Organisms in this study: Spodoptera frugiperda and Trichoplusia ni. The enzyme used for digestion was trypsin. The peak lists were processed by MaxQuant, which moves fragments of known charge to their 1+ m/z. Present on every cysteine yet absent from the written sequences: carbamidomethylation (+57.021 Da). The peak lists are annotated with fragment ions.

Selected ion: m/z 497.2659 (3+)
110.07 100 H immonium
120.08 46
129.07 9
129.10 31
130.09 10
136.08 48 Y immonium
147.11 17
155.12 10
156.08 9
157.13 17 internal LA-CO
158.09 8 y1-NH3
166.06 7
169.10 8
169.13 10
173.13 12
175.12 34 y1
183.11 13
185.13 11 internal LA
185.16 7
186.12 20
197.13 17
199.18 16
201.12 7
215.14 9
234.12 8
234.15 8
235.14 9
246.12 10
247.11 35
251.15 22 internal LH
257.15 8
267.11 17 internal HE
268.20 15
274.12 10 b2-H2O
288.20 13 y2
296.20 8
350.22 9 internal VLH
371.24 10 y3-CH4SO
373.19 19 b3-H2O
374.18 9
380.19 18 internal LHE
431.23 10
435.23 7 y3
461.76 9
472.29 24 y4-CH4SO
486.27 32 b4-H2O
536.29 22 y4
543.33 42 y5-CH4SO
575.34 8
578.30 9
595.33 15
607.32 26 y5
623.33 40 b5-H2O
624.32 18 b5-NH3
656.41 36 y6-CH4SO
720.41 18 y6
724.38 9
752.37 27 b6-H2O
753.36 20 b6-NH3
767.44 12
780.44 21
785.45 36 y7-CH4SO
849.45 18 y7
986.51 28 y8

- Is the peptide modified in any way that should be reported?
  Yes: oxidation on M10.

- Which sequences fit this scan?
  QYVLHELATM(+15.99)LR
Probability: 0.99
Other candidates: none

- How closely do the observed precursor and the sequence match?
  The calculated m/z equals 497.2659; accordingly, the error equals 0.0 ppm.

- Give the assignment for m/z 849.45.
  The identity of the m/z 849.45 peak is y7: the last 7 residues (ELATMLR), charge 1+.